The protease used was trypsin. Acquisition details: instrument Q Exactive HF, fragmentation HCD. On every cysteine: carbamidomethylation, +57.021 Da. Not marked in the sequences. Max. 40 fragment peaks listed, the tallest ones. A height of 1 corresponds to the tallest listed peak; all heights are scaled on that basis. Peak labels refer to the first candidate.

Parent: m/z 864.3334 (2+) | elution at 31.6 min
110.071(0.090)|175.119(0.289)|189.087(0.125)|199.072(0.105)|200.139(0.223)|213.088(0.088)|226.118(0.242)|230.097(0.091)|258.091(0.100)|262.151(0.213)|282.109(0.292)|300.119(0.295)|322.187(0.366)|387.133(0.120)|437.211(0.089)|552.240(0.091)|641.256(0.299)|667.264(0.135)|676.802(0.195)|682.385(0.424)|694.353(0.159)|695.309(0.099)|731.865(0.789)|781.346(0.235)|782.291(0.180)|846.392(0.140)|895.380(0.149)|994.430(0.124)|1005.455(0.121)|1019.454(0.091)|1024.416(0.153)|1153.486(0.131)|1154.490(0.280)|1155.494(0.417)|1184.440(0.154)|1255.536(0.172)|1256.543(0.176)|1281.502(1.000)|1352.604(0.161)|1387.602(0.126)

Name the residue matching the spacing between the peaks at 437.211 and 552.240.
It works out to 115.029, which fits aspartate (D) (residue mass 115.027).

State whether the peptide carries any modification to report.
No, none.

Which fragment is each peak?
y1 at 175.119 | y2 at 322.187 | y3 at 437.211 | y4 at 552.240 | y5 at 667.264 | y6 at 782.291 | y7 at 895.380 | y8 at 1024.416 | y9 at 1184.440 | y10 at 1281.502 | y10++ at 641.256 | b2-H2O at 199.072 | b3-H2O at 300.119 | a2 at 189.087 | EPC internal at 387.133

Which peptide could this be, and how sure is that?
DTTEPCELDDDDFR
Estimated confidence: secure

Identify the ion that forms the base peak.
That's y10 at m/z 1281.502, in other words the last 10 residues (PCELDDDDFR), charge 1+.

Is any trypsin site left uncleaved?
No missed sites.

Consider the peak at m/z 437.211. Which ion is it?
The peak at m/z 437.211 is y3: the last 3 residues (DFR), charge 1+.